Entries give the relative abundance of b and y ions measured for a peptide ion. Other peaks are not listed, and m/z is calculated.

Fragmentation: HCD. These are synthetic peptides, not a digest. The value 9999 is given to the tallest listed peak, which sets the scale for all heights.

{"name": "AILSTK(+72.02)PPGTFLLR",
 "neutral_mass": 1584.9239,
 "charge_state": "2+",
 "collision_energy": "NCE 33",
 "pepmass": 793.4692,
 "ions": [[175.119,434,"y1"],[185.128,1526,"b2"],[288.203,72,"y2"],[298.213,644,"b3"],[385.245,591,"b4"],[402.242,125,"y7²⁺"],[450.769,1248,"y8²⁺"],[486.292,80,"b5"],[548.355,70,"y4"],[550.827,116,"y9²⁺"],[686.408,104,"b6"],[706.413,135,"b13²⁺"],[706.425,135,"y6"],[803.477,987,"y7"],[900.530,9999,"y8"],[1100.646,1252,"y9"],[1201.694,903,"y10"],[1288.726,1460,"y11"],[1401.810,298,"y12"]]}

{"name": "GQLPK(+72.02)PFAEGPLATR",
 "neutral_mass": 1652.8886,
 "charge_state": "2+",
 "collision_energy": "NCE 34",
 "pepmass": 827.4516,
 "ions": [[175.119,2157,"y1"],[186.087,4077,"b2"],[276.167,168,"y2"],[299.171,870,"b3"],[347.204,170,"y3"],[396.224,198,"b4"],[529.785,523,"y10²⁺"],[557.341,235,"y5"],[596.340,238,"b5"],[614.362,1377,"y6"],[629.843,408,"y11²⁺"],[678.370,669,"y12²⁺"],[734.912,215,"y13²⁺"],[740.396,168,"b14²⁺"],[743.405,583,"y7"],[814.442,581,"y8"],[961.510,333,"y9"],[1040.541,255,"b9"],[1058.563,9999,"y10"],[1258.679,2033,"y11"],[1355.732,4692,"y12"]]}

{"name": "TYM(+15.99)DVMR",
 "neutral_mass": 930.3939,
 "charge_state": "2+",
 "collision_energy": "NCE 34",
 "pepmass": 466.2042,
 "ions": [[175.119,4880,"y1"],[265.118,1720,"b2"],[306.159,2314,"y2"],[334.149,340,"y5²⁺"],[405.228,7280,"y3"],[415.680,548,"y6²⁺"],[520.255,9999,"y4"],[667.290,9755,"y5"],[830.354,951,"y6"]]}

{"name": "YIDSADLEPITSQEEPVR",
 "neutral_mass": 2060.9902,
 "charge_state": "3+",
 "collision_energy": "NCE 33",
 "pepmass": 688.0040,
 "ions": [[175.119,2693,"y1"],[186.124,336,"y3²⁺"],[277.155,1297,"b2"],[371.240,3486,"y3"],[392.182,886,"b3"],[479.214,218,"b4"],[500.283,2379,"y4"],[550.251,318,"b5"],[578.304,1555,"y10²⁺"],[629.325,3300,"y5"],[665.278,1992,"b6"],[757.384,2374,"y6"],[778.362,531,"b7"],[792.399,235,"y14²⁺"],[844.416,4836,"y7"],[907.404,1650,"b8"],[945.464,9999,"y8"],[1004.457,168,"b9"],[1058.548,1431,"y9"],[1155.600,5292,"y10"],[1284.643,424,"y11"]]}

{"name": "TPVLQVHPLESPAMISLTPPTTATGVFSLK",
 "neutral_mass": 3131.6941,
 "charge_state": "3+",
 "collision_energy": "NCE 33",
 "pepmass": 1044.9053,
 "ions": [[147.113,576,"y1"],[199.108,817,"b2"],[260.197,296,"y2"],[298.176,1012,"b3"],[347.229,410,"y3"],[388.227,74,"b7²⁺"],[411.260,480,"b4"],[493.295,169,"b9²⁺"],[494.297,831,"y4"],[539.319,566,"b5"],[557.816,264,"b10²⁺"],[561.314,613,"y11²⁺"],[593.366,257,"y5"],[601.332,1107,"b11²⁺"],[609.840,4597,"y12²⁺"],[638.387,826,"b6"],[649.859,620,"b12²⁺"],[650.387,471,"y6"],[660.364,95,"y13²⁺"],[685.377,4155,"b13²⁺"],[750.898,940,"b14²⁺"],[751.435,691,"y7"],[775.446,1284,"b7"],[807.440,190,"b15²⁺"],[822.472,573,"y8"],[850.956,226,"b16²⁺"],[923.520,673,"y9"],[958.021,105,"b18²⁺"],[985.583,435,"b9"],[1006.548,249,"b19²⁺"],[1024.567,741,"y10"],[1074.567,76,"y21²⁺"],[1114.625,912,"b10"],[1121.620,2047,"y11"],[1201.658,2059,"b11"],[1218.673,9999,"y12"],[1319.721,1778,"y13"],[1369.747,1708,"b13"],[1432.805,299,"y14"],[1500.788,1435,"b14"],[1519.837,572,"y15"],[1613.872,385,"b15"],[1700.904,183,"b16"],[1813.988,166,"b17"],[1915.036,269,"b18"]]}

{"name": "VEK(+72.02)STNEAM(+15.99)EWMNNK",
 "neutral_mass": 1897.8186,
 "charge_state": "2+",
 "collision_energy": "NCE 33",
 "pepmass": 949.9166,
 "ions": [[147.113,2890,"y1"],[229.118,3178,"b2"],[261.156,3381,"y2"],[375.199,7494,"y3"],[429.234,8710,"b3"],[506.239,9999,"y4"],[520.220,937,"y8²⁺"],[692.318,7309,"y5"],[821.361,4043,"y6"],[968.396,3369,"y7"],[1039.434,6254,"y8"],[1168.476,1931,"y9"],[1282.519,2763,"y10"],[1383.567,2697,"y11"],[1470.599,3691,"y12"]]}